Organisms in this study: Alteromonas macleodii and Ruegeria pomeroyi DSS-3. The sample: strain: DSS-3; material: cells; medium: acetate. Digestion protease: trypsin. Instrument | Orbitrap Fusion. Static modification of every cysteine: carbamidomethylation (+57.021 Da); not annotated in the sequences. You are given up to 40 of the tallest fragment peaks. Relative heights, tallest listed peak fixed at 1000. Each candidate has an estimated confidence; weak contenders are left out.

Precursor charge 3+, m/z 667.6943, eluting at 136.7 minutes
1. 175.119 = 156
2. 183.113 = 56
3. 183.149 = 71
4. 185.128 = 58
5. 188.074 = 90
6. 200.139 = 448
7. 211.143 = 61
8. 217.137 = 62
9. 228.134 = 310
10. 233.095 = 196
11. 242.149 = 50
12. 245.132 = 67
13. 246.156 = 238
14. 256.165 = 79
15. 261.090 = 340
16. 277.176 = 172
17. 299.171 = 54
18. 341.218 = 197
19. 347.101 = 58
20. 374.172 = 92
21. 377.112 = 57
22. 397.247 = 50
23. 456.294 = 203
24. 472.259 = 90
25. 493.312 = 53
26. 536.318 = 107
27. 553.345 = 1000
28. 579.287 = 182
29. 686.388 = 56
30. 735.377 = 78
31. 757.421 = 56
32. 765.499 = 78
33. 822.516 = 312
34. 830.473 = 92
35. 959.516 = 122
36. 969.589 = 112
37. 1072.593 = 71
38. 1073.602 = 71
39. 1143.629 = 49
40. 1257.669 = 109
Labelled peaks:
y1 +R: 175.119
y2 +A: 246.156
y4 +PI: 456.294
y5 +P: 553.345
y5^2+: 277.176
y7 +VL: 765.499
y8 +G: 822.516
y9 +F: 969.589
b2 +NI: 228.134
b3 +I: 341.218
b4 +M: 472.259
b6 +LT: 686.388
y5-NH3: 536.318
a2: 200.139
internal LP-CO: 183.149
internal IA: 185.128
internal LP: 211.143
internal IM-CO: 217.137
internal IM: 245.132
internal CDA: 347.101
internal TCD: 377.112
Candidate sequences:
1. NIIMLTCDAFGVLPPIAR (firm)
Theoretical neutral mass: 2000.0587 Da
Precursor error: +1.2 ppm
Explained intensity: 67%
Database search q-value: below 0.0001
Protein match: Phosphoenolpyruvate carboxykinase (ATP) (pckA, Q5LVJ2)
Location: 346-363
Taxon: Ruegeria pomeroyi
Measured neutral mass: 2000.061 Da
Residues the ladder does not order: N1-I2, L5-T6, C7-A9, V12-L13, P15-I16